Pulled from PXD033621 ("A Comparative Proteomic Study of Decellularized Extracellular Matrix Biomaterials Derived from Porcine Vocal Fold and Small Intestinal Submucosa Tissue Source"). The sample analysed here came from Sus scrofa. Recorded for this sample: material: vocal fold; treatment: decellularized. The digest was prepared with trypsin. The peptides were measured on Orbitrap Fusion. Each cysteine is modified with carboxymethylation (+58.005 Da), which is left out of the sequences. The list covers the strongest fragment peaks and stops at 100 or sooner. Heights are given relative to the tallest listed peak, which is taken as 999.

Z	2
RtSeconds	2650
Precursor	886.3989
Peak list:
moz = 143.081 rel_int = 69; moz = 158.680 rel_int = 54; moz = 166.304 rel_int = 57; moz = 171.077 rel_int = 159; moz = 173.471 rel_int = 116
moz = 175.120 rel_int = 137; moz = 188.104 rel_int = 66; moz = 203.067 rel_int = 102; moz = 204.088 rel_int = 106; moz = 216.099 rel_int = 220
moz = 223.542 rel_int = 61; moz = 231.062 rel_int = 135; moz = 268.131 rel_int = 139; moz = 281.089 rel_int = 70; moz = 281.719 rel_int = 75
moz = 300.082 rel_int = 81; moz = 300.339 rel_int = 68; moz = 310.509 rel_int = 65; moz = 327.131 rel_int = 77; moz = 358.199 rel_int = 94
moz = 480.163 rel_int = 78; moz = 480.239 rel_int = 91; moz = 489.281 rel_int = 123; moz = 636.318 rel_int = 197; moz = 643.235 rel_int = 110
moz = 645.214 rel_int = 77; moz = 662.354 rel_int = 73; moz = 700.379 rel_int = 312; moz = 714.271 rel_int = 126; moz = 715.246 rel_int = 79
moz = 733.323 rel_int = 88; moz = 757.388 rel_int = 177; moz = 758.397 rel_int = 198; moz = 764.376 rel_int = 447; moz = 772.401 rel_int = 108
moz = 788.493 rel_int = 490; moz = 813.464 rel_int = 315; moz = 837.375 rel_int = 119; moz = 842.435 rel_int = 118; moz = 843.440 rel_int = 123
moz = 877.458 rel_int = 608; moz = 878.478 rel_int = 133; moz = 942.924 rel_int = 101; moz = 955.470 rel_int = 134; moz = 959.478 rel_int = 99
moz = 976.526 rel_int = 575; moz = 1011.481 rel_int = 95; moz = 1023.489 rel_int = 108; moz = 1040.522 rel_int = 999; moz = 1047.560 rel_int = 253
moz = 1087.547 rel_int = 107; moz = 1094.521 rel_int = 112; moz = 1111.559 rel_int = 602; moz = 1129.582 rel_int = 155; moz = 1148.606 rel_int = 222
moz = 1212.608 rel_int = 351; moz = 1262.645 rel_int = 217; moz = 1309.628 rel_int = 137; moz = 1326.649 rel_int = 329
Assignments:
- 175.120: y(1) +R
- 489.281: y(4) +NSL
- 636.318: y(5) +M[+15.9949]
- 764.376: y(6) +Q
- 877.458: y(7) +L
- 1040.522: y(8) +Y
- 1111.559: y(9) +A
- 1212.608: y(10) +T
- 1326.649: y(11) +N
- 231.062: b(2) +DD
- 700.379: y(6)-CH4SO
- 813.464: y(7)-CH4SO
- 976.526: y(8)-CH4SO
- 1023.489: y(8)-NH3
- 1047.560: y(9)-CH4SO
- 1148.606: y(10)-CH4SO
- 1262.645: y(11)-CH4SO
- 1309.628: y(11)-NH3
- 300.082: b(3)-H2O
- 643.235: b(6)-H2O
- 714.271: b(7)-H2O
- 203.067: a(2)
- 188.104: internal SQ-CO
- 216.099: internal SQ
Best candidate: DDSQNTAYLQM[+15.9949]NSLR
Certainty: confident
Error: -0.6 ppm | Share of listed intensity explained: 63% | Measured neutral mass: 1770.783 Da